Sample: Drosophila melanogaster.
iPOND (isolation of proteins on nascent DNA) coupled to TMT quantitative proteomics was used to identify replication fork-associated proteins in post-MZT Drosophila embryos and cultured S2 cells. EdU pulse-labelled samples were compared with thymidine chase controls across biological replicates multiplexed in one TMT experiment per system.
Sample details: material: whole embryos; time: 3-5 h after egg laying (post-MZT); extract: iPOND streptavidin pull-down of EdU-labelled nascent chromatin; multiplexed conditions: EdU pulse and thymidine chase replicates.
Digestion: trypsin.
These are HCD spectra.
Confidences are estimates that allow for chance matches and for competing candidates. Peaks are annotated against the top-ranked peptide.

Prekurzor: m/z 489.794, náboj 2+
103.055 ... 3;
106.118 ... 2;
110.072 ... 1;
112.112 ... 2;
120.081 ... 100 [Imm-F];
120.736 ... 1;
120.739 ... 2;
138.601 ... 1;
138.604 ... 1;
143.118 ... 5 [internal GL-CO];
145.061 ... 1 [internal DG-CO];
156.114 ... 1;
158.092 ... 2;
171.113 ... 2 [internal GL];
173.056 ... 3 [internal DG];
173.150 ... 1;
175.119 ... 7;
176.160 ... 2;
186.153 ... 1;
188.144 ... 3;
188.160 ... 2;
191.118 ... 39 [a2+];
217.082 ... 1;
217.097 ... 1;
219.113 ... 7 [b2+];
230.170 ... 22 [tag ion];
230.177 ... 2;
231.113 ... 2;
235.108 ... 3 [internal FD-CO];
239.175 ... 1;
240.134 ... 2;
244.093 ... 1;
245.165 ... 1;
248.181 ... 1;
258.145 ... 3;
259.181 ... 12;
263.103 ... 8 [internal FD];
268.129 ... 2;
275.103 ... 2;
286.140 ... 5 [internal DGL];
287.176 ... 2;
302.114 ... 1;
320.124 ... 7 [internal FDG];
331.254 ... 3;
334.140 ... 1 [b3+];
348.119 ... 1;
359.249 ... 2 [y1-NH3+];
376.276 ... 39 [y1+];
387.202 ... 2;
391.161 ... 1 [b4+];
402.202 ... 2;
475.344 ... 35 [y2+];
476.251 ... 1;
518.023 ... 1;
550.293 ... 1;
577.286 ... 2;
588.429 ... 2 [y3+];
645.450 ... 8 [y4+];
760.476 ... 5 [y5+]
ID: AFDGLVK(tmt) (highly likely, 95%)
Mods: a TMT 6/10/11-plex tag on K7; Share of listed intensity explained: 79%; Backbone bonds with an ion: 5 of 6; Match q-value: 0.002; Protein: Histone RNA hairpin-binding protein (Slbp, Q9VAN6); Order taken from the database: A1-F2